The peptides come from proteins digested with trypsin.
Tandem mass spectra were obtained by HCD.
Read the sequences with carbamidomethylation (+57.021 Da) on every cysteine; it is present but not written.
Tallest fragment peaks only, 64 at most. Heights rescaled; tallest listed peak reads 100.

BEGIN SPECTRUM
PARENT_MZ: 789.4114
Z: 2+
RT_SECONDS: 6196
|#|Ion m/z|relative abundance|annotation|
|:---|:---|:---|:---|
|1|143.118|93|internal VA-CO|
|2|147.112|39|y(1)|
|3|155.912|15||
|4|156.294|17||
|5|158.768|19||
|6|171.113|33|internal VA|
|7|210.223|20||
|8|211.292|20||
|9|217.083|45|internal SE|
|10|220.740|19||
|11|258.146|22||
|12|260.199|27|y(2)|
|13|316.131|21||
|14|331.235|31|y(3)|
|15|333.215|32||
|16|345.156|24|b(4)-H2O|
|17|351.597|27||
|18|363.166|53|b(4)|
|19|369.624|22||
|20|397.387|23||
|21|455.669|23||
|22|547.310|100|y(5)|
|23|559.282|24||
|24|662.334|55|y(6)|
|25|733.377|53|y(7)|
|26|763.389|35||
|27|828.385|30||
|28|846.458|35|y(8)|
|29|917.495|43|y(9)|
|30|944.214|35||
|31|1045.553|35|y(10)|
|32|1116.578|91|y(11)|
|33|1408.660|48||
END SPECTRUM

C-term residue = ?
Residue: lysine (K).

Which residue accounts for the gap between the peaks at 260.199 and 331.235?
Difference 71.036, in line with alanine (A) (residue mass 71.037).

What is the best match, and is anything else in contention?
GTFGVAQAIADSEAIK 99%

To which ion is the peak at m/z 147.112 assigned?
m/z 147.112 is labelled y(1), which refers to the last residue (K), charge 1+.

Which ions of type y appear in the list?
y1, y2, y3, y5, y6, y7, y8, y9, y10 and y11.

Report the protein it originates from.
Phosphoglycerate kinase (pgk, P62410, Bdellovibrio bacteriovorus), residues 336 to 351.